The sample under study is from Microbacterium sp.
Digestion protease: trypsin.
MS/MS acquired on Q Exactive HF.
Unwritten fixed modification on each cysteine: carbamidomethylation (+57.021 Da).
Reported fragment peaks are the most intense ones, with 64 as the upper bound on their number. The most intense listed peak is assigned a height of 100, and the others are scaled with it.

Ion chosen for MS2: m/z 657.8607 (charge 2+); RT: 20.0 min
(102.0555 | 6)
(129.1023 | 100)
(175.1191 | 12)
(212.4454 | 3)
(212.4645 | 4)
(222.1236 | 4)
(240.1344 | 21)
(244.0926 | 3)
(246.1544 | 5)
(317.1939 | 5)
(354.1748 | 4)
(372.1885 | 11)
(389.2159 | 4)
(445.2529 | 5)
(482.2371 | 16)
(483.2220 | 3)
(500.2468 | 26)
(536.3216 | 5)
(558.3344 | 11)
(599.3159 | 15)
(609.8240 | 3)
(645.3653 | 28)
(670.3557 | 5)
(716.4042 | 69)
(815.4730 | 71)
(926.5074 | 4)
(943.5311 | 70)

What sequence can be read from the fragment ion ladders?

Converting the precursor at m/z 657.8607 (2+) to neutral mass gives 1313.707 Da.

y ladder, read from the C-terminal end, beginning with water plus a proton (19.018):
y1 175.1191: +156.1013 = R
y2 246.1544: +71.0353 = A
y3 317.1939: +71.0395 = A
y4 445.2529: +128.0590 = Q
y5 558.3344: +113.0815 = L/I
y6 645.3653: +87.0309 = S
y7 716.4042: +71.0389 = A
y8 815.4730: +99.0688 = V
y9 943.5311: +128.0581 = Q
Difference between MH+ and the last y ion: 371.18 = a gap, left open

Beginning at a proton (1.007), read the b ions from the N-terminus:
b ion 244.0926: +243.0853 = a gap (could be D + Q, or E + N, or G + W, in either order)
b ion 372.1885: +128.0959 = K
b ion 500.2468: +128.0583 = Q
b ion 599.3159: +99.0691 = V
b ion 670.3557: +71.0398 = A

Putting the steps together: <243.0853>KQVASLQAAR. This is not a full sequence. L is written for L/I.

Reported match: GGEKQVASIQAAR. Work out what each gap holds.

GGE accounts for the 243.0853 gap (calc. 243.086).
Peptide mass: 1313.705 Da (calculated).

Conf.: very high, 99%
Matched peaks:
175.12	y1
246.15	y2
317.19	y3
445.25	y4
558.33	y5
645.37	y6
716.40	y7
815.47	y8
943.53	y9
536.32	y10++
244.09	b3
372.19	b4
500.25	b5
599.32	b6
670.36	b7
926.51	y9-NH3
354.17	b4-H2O
482.24	b5-H2O
483.22	b5-NH3
102.06	E immonium